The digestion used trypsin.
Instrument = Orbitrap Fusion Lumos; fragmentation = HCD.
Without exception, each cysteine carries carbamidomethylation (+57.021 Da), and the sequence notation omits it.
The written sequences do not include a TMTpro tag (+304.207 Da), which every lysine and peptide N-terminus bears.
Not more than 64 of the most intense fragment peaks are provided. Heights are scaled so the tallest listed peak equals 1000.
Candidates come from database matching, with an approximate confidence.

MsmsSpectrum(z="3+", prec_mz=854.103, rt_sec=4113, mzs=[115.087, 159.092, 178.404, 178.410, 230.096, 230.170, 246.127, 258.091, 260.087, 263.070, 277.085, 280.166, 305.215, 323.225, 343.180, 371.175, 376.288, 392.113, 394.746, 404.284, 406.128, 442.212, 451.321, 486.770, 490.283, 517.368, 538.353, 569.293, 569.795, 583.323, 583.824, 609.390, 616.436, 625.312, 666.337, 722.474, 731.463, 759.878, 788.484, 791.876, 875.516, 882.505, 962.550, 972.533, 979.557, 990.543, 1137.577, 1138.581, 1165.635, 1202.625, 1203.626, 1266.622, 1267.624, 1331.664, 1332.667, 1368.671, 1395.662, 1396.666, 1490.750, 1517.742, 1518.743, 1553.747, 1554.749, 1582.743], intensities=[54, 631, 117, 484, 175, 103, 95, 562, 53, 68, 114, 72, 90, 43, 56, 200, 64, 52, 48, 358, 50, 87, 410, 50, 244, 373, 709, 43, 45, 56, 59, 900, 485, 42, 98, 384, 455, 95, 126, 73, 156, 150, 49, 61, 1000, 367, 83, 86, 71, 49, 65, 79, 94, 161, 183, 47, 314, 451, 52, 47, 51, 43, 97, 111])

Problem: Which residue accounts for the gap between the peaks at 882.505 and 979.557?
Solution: The interval measures 97.052 and matches proline (P), residue mass 97.053.

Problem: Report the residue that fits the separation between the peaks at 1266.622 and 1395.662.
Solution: Between the peaks lies a gap of 129.040, matching glutamate (E), for which the residue mass is 129.043.

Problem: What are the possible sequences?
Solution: VIVDGSDM(+15.99)EEWPCIASK
P(correct): 99%
Lower-ranked matches: none close

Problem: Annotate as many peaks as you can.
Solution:
m/z 159.092: W immonium
m/z 230.096: internal PC-CO
m/z 258.091: internal PC
m/z 260.087: internal DGS
m/z 263.070: internal DM(+15.99)
m/z 277.085: internal M(+15.99)E
m/z 305.215: whole tag
m/z 371.175: internal PCI
m/z 376.288: a1
m/z 392.113: internal DM(+15.99)E
m/z 404.284: b1
m/z 406.128: internal M(+15.99)EE
m/z 442.212: internal PCIA
m/z 451.321: y1
m/z 490.283: y6^2
m/z 517.368: b2
m/z 538.353: y2
m/z 583.323: y7^2
m/z 583.824: y7^2 M+1
m/z 609.390: y3
m/z 616.436: b3
m/z 722.474: y4
m/z 731.463: b4
m/z 788.484: b5
m/z 875.516: b6
m/z 882.505: y5
m/z 962.550: a7
m/z 972.533: b7-H2O
m/z 979.557: y6
m/z 990.543: b7
m/z 1137.577: b8
m/z 1138.581: b8 M+1
m/z 1165.635: y7
m/z 1202.625: b9-CH4SO
m/z 1203.626: b9-CH4SO M+1
m/z 1266.622: b9
m/z 1267.624: b9 M+1
m/z 1331.664: b10-CH4SO
m/z 1332.667: b10-CH4SO M+1
m/z 1395.662: b10
m/z 1396.666: b10 M+1
m/z 1517.742: b11-CH4SO
m/z 1518.743: b11-CH4SO M+1

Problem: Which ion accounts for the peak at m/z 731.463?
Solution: That's b4 at m/z 731.463, in other words the first 4 residues (VIVD), charge 1+.

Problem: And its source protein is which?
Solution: Trinucleotide repeat-containing gene 6B protein (TNRC6B, Q9UPQ9), residues 190 to 206.